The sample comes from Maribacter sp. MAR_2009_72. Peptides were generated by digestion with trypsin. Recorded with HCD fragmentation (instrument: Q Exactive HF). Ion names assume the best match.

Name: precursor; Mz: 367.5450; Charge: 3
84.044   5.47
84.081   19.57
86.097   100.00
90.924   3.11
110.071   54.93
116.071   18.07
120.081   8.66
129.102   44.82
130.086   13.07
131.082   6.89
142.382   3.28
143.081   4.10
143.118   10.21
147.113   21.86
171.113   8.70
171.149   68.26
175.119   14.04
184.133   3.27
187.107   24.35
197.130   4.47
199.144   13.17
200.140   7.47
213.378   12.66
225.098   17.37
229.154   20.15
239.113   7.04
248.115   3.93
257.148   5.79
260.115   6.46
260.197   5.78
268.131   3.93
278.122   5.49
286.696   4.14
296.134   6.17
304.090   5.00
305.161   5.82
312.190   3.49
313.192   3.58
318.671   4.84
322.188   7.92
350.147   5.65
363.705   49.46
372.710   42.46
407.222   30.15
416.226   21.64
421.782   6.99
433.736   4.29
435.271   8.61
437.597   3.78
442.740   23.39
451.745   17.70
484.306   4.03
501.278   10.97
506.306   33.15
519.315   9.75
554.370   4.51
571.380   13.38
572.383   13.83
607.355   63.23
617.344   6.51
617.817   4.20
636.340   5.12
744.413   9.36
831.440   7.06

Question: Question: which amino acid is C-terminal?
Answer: Arginine, i.e. R.

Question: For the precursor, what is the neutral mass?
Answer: Result 1099.613 Da; calc: (m/z − 1.00728) × 3.

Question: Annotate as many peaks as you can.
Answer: 175.119 y1, 322.188 y2, 435.271 y3, 506.306 y4, 607.355 y5, 744.413 y6, 372.710 y6++, 831.440 y7, 416.226 y7++, 451.745 y8++, 501.278 y9++, 199.144 b2, 305.161 y2-NH3, 363.705 y6-H2O++, 407.222 y7-H2O++, 442.740 y8-H2O++, 171.149 a2, 143.118 int(VA-CO), 171.113 int(VA), 225.098 int(SH), 239.113 int(HT), 278.122 int(ASH-H2O), 296.134 int(ASH), 86.097 immonium L/I, 110.071 immonium H, 120.081 immonium F

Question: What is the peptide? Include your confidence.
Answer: VVASHTAIFR
P(correct): 99%
Lower-ranked matches: nothing close

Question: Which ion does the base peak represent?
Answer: Ion: immonium L/I. m/z: 86.097. Corresponds to the immonium ion of leucine or isoleucine.

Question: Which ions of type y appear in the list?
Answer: y1, y2, y3, y4, y5, y6, y7, y8 and y9.

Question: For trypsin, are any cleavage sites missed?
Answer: Missed cleavages: none.